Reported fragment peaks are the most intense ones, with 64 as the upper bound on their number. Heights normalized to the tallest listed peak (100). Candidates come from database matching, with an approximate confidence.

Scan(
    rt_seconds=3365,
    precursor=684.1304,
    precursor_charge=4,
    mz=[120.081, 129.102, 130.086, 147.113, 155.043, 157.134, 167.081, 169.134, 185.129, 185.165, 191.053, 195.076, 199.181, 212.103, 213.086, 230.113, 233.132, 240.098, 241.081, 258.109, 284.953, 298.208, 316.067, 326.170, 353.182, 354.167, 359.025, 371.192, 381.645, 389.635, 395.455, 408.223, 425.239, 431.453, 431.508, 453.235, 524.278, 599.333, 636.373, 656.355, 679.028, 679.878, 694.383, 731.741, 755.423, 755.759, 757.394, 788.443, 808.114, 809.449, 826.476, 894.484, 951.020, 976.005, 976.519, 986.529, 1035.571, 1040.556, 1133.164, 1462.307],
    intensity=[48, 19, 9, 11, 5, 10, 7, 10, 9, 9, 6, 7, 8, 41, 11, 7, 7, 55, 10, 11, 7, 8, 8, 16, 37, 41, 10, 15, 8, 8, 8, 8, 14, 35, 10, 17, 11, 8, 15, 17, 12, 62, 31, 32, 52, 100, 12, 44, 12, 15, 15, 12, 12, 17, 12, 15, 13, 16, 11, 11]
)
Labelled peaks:
| m/z | ion |
|---|---|
| 120.081 | imm(F) |
| 129.102 | y1-H2O |
| 130.086 | y1-NH3 |
| 147.113 | y1 |
| 157.134 | internal AL-CO |
| 185.129 | internal AL |
| 230.113 | a2 |
| 240.098 | b2-H2O |
| 241.081 | b2-NH3 |
| 258.109 | b2 |
| 353.182 | b3-H2O |
| 354.167 | b3-NH3 |
| 371.192 | b3 |
| 408.223 | y3 |
| 453.235 | b4-NH3 |
| 524.278 | b5-NH3 |
| 636.373 | b6-H2O |
| 656.355 | y17^3+ |
| 679.878 | prec-NH3^4+ |
| 731.741 | y19^3+ |
| 755.423 | y20^3+ |
| 755.759 | y20^3+ M+1 |
| 788.443 | y21^3+ |
| 809.449 | y14-NH3^2+ |
| 1040.556 | y18^2+ |
Possible peptides:
- QEIVALLNAFGRLSTSIRDLQNFK - 90%
Modified residues: none | Matched intensity: 61% | Backbone bonds with an ion: 8 of 23 | From protein: ERO1-like protein beta (ERO1B, Q86YB8) | Taxon: Homo sapiens | Precursor neutral mass: 2732.492 Da | Residues whose order the peaks leave open: Q1-E2, N8-Q21, N22-F23

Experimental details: The sample was obtained from Homo sapiens. Digestion enzyme: trypsin. Fragmentation mode: HCD.